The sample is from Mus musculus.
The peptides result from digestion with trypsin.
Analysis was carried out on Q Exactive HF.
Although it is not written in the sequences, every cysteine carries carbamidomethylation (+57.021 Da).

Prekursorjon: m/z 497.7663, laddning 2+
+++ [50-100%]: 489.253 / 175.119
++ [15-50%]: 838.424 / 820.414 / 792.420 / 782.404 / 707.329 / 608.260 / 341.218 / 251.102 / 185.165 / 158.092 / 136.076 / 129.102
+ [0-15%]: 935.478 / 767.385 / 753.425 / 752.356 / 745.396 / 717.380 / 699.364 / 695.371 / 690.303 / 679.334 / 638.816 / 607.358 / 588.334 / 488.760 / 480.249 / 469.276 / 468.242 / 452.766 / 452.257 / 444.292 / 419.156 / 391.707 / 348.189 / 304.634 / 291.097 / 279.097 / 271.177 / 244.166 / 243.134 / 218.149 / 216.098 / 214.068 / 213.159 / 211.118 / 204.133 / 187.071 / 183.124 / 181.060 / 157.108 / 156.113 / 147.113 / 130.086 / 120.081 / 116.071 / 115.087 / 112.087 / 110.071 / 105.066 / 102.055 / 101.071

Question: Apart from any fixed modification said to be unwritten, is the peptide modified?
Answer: No modification to report.

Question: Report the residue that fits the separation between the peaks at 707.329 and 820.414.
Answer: Gap 113.085: leucine or isoleucine (L/I), residue mass 113.084.

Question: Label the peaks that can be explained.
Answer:
m/z 175.119: y1 +R
m/z 444.292: y4 +GVL
m/z 607.358: y5 +Y
m/z 767.385: y6 +C
m/z 838.424: y7 +A
m/z 608.260: b5
m/z 304.634: b5²⁺
m/z 707.329: b6 +V
m/z 820.414: b7 +L
m/z 157.108: y1-H2O
m/z 158.092: y1-NH3
m/z 271.177: y2-NH3
m/z 211.118: b2-NH3
m/z 690.303: b6-NH3
m/z 679.334: a6
m/z 792.420: a7
m/z 488.760: p-H2O²⁺
m/z 489.253: p-NH3²⁺
m/z 185.165: VL-CO internal
m/z 213.159: VL internal
m/z 112.087: imm(R-NH3)
m/z 136.076: imm(Y)

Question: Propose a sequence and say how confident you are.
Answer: RACYGVLR
Conf.: 99%
Other contenders: none close

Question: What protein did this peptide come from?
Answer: Small ribosomal subunit protein uS3 (Rps3, P62908), residues 117 to 124.

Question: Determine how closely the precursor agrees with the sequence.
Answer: +0.2 ppm, based on a calculated m/z of 497.7662.

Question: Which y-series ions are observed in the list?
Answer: y1, y4, y5, y6 and y7.